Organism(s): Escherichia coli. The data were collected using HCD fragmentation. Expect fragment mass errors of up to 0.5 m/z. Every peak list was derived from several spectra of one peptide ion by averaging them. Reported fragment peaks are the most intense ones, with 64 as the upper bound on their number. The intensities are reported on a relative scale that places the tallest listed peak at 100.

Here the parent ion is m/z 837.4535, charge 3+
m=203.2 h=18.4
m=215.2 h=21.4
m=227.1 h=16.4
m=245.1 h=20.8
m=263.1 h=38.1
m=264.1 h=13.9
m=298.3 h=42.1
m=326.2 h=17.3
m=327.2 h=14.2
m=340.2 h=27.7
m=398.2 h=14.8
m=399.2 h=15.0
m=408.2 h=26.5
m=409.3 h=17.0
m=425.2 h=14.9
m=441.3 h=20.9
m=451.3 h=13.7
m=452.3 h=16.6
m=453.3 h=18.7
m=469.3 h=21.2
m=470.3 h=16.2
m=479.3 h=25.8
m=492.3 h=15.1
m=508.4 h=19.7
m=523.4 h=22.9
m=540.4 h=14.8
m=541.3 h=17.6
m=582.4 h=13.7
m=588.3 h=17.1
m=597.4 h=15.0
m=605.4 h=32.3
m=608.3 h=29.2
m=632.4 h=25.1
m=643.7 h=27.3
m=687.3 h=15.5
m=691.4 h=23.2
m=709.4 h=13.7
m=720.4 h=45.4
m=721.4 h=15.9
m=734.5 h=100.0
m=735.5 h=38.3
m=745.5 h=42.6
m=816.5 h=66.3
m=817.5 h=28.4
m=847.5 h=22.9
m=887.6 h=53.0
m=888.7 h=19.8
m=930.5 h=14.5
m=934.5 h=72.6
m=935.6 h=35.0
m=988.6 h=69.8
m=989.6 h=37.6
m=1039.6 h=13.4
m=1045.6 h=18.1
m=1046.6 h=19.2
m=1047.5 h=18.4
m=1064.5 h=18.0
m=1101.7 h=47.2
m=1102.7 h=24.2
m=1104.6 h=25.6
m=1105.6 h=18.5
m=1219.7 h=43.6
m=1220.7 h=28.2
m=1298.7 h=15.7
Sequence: SKGNVIDPL[Label:13C(6)]DM[Oxidation]VDGISLPEL[Label:13C(6)]LEK (prob. 90%)
Modified residues: a heavy SILAC label on L9, oxidation on M11 and a heavy SILAC label on L20
Chemical formula: C97[13C]12H184N26O38S
Explained intensity: 29%
From protein: Valine--tRNA ligase (valS, P07118)
Residues: 558-580
Organism: Escherichia coli
Residues the ladder does not order: S1-L9, M11-V12, G14-I15, P18-E19, L20-K23
Annotated peaks:
245.1: a3+
469.3: b5-NH3+
508.4: y4+
523.4: b10++
734.5: y6+
735.5: y6+ M+1
847.5: y7+
930.5: b9+
934.5: y8+
935.6: y8+ M+1
1045.6: b10+
1104.6: y10+
1105.6: y10+ M+1
1219.7: y11+
1220.7: y11+ M+1